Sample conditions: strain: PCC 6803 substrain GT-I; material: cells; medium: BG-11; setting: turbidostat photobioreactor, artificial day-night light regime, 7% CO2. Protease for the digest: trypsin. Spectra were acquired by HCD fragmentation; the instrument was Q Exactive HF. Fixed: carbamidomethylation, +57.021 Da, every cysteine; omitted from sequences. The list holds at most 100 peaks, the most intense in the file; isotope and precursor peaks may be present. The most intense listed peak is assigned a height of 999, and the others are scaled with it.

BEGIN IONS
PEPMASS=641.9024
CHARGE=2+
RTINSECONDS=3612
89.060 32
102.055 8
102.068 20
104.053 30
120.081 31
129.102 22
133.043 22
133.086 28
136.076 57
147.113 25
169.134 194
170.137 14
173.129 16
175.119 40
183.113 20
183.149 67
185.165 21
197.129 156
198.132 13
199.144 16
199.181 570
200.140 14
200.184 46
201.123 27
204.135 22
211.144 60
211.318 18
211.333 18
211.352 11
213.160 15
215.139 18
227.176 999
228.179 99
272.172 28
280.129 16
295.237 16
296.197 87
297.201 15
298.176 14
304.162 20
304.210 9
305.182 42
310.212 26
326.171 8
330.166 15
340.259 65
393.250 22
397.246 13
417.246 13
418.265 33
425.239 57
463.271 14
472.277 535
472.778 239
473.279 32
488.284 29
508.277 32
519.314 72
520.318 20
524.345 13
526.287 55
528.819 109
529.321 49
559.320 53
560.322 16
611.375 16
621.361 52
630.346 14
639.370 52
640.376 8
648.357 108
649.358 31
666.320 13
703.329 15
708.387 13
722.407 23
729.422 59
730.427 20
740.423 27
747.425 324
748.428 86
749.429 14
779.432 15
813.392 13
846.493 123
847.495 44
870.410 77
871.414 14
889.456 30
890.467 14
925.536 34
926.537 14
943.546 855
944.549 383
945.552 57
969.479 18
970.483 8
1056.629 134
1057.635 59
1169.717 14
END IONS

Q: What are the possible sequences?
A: LLLPVVETLTGK, probability 99%

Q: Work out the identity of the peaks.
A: 102.055 -> imm E, 129.102 -> y1-H2O, 147.113 -> y1, 169.134 -> int(PV-CO), 170.137 -> int(PV-CO)+i, 183.149 -> int(LP-CO), 197.129 -> int(PV), 198.132 -> int(PV)+i, 199.144 -> int(VV), 199.181 -> a2, 200.184 -> a2+i, 204.135 -> y2, 211.144 -> int(LP), 215.139 -> int(TL), 227.176 -> b2, 228.179 -> b2+i, 296.197 -> int(PVV), 297.201 -> int(PVV)+i, 305.182 -> y3, 310.212 -> int(LPV), 330.166 -> int(VET), 340.259 -> b3, 418.265 -> y4, 425.239 -> int(PVVE), 463.271 -> y9-H2O²⁺, 472.277 -> y9²⁺, 472.778 -> y9²⁺+i, 473.279 -> y9²⁺+2i, 519.314 -> y5, 520.318 -> y5+i, 526.287 -> int(PVVET), 528.819 -> y10²⁺, 529.321 -> y10²⁺+i, 630.346 -> y6-H2O, 639.370 -> int(PVVETL), 640.376 -> int(PVVETL)+i, 648.357 -> y6, 649.358 -> y6+i, 729.422 -> y7-H2O, 730.427 -> y7-H2O+i, 747.425 -> y7, 748.428 -> y7+i, 749.429 -> y7+2i, 846.493 -> y8, 847.495 -> y8+i, 925.536 -> y9-H2O, 926.537 -> y9-H2O+i, 943.546 -> y9, 944.549 -> y9+i, 945.552 -> y9+2i, 1056.629 -> y10, 1057.635 -> y10+i, 1169.717 -> y11

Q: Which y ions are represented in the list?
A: y1, y2, y3, y4, y5, y6, y7, y8, y9, y10 and y11.